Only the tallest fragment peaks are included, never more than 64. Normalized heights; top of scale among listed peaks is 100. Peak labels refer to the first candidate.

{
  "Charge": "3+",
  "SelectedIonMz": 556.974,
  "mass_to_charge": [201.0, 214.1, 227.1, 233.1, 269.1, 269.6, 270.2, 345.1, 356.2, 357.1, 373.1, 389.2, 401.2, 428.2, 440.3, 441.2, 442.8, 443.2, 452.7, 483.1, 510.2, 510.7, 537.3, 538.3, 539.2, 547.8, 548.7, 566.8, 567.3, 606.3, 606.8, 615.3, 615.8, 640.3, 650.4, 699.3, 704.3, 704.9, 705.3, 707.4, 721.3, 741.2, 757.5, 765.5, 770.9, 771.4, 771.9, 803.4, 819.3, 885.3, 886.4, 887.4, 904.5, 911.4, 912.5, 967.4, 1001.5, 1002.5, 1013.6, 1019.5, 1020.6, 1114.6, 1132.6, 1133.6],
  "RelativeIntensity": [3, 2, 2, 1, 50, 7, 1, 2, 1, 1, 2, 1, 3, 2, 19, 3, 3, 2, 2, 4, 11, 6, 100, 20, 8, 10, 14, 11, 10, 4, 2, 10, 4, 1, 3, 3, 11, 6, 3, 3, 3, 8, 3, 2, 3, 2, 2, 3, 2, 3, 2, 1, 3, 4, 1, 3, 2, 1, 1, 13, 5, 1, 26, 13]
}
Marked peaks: y4 at 440.3; y5 at 537.3; y5++ at 269.1; y6 at 650.4; y7 at 765.5; y10++ at 547.8; b2 at 201.0; b7 at 803.4; b8 at 904.5; b8++ at 452.7; b9 at 1019.5; b9++ at 510.2; b10 at 1132.6; b10++ at 566.8; b11++ at 615.3; b9-H2O at 1001.5; y4 isotope at 441.2; y5 isotope at 538.3; b9 isotope at 1020.6; b10 isotope at 1133.6
Candidates, best first:
1. SLARFDLTDIPPAPR, probability 99%
Elemental formula: C75H121N21O22 | Explained intensity: 67% | Species: Acidithiobacillus caldus | Residues the ladder does not order: S1-L2, A3-F5, D6-L7, P12-R15

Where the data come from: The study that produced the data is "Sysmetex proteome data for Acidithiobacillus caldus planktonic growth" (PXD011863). Source species: Acidithiobacillus caldus. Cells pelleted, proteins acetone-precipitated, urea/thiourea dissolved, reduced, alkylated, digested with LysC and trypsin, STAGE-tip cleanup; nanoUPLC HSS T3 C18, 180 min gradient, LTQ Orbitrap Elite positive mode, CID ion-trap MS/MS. Experimental condition: material: planktonic cells. Peptides were produced with trypsin as the protease. Which instrument? LTQ Orbitrap Elite. Fragments were measured at unit resolution, so match them within 0.5 m/z.